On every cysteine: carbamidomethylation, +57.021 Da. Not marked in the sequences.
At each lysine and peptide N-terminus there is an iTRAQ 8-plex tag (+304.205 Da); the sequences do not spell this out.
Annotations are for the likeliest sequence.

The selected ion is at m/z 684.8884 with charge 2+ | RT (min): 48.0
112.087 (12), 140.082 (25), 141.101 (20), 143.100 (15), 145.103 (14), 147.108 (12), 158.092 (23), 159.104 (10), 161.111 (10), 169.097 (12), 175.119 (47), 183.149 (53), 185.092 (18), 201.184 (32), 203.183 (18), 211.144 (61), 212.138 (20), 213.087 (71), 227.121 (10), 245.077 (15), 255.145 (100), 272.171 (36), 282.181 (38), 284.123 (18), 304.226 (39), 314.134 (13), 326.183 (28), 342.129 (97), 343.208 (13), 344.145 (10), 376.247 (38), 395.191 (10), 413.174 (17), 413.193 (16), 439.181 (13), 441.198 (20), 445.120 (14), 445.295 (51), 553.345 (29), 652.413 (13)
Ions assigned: 175.119 [y1] | 272.171 [y2] | 343.208 [y3] | 553.345 [y5] | 652.413 [y6] | 376.247 [b1] | 158.092 [y1-NH3] | 255.145 [y2-NH3] | 326.183 [y3-NH3] | 282.181 [internal PLA] | 342.129 [internal PDE] | 344.145 [internal DEV] | 441.198 [internal PDEV] | 112.087 [immonium R-NH3]
Match: APDEVPLAPR 90%
PTMs: only the fixed ones; Formula: C54[13C]7H101N16[15N]O18; Calculated mass: 1367.7716 Da; Precursor mass error: -6.8 ppm; Matched intensity: 45%; Bond coverage: 6 of 9; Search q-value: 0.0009

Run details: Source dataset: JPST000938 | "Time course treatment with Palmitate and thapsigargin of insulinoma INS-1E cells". The sample was taken from Rattus rattus. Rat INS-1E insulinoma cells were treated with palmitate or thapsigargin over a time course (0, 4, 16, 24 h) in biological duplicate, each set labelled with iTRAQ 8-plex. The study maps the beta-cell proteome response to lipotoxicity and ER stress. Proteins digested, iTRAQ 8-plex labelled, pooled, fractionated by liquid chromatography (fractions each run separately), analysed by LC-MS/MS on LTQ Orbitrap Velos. The sample: material: INS-1E insulinoma cells; strain: INS-1E. Peptides were produced with trypsin as the protease. MS/MS on LTQ Orbitrap Velos, fragmentation by HCD.